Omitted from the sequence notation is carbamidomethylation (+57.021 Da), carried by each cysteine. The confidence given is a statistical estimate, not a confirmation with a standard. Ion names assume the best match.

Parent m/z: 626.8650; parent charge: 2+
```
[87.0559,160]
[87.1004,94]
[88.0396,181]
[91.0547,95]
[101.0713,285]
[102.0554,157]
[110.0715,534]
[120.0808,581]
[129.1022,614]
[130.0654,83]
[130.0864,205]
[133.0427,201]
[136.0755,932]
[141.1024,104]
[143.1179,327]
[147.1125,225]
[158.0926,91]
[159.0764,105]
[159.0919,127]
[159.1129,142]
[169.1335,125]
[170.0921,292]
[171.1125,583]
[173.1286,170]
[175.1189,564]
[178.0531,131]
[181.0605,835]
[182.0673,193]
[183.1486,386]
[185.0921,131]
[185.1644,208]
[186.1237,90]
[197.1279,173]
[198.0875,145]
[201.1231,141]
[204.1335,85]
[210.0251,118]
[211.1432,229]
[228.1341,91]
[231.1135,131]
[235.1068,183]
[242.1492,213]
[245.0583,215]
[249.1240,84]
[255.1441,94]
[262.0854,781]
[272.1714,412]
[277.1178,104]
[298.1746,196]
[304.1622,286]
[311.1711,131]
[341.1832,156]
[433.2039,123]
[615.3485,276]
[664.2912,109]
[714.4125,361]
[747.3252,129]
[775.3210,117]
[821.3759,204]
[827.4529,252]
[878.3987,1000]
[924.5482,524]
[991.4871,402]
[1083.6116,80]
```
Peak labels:
- y1 +R, 175.12
- y2 +P, 272.17
- y5 +TIE, 615.35
- y6 +V, 714.41
- y8 +PI, 924.55
- b2 +VA, 171.11
- b3 +A, 242.15
- y1-NH3, 158.09
- y2-NH3, 255.14
- b4-H2O, 311.17
- a2, 143.12
- internal-SPI, 298.17
- imm. E, 102.06
Proposed peptide: VAASPIVTIEPR (0.99)
Modifications: none; Elemental formula: C56H97N15O17; Calculated monoisotopic mass: 1251.7187 Da; Bonds covered: 7 of 11; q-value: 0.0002; Protein's organism: Elysia crispata

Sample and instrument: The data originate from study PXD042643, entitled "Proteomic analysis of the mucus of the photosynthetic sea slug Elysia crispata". Species of origin: Elysia crispata. Experimental condition: material: mucus; time: adult. Enzyme: trypsin. Instrument: Q Exactive (fragmentation by HCD).